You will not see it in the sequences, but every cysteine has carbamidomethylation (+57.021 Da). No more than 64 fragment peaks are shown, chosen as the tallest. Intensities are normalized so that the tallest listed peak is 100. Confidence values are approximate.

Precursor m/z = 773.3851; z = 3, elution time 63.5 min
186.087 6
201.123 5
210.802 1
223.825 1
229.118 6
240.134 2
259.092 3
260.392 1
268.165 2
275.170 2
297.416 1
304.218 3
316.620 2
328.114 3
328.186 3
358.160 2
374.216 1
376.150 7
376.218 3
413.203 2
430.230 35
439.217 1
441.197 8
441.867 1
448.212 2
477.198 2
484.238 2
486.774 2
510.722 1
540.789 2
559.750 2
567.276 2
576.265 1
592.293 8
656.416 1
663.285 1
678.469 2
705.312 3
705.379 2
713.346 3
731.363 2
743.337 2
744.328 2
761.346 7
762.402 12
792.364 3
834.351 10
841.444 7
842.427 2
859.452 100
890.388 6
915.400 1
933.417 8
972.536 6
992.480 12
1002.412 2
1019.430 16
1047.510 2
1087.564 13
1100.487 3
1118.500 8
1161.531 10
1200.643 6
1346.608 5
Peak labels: 186.087 [b(2)], 201.123 [internal TV], 229.118 [internal VE], 259.092 [internal EE], 268.165 [internal IPG], 275.170 [y(2)], 328.186 [internal VLD], 358.160 [internal VEE], 376.150 [internal PYD], 376.218 [y(3)], 430.230 [y(8)++], 477.198 [internal PYDT], 484.238 [internal PGLSE], 486.774 [y(9)++], 576.265 [internal PYDTV], 592.293 [y(5)], 705.312 [internal PYDTVE], 705.379 [y(6)], 743.337 [b(7)-H2O], 761.346 [b(7)], 762.402 [y(7)], 841.444 [y(8)-H2O], 842.427 [y(8)-NH3], 859.452 [y(8)], 890.388 [b(8)], 972.536 [y(9)], 1002.412 [b(9)-NH3], 1019.430 [b(9)], 1087.564 [y(10)], 1100.487 [b(10)-H2O], 1118.500 [b(10)], 1200.643 [y(11)], 1346.608 [b(12)]
Putative peptide: NAPYDTVEEVLDIPGLSETQK
Conf.: high, 99%
Monoisotopic mass: 2317.1325 Da
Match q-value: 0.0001
Taxon: Synechocystis sp.
Order taken from the database: N1-A2, P3-V7, S17-E18, Q20-K21

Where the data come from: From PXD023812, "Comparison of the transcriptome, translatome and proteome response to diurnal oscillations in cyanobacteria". The sample derives from Synechocystis sp. PCC 6803 substr. GT-I. Conditions of this sample: strain: PCC 6803 substrain GT-I; material: cells; medium: BG-11; setting: turbidostat photobioreactor, artificial day-night light regime, 7% CO2. Proteins were digested with trypsin. The fragmentation method was HCD, and the measurements were made on Q Exactive HF.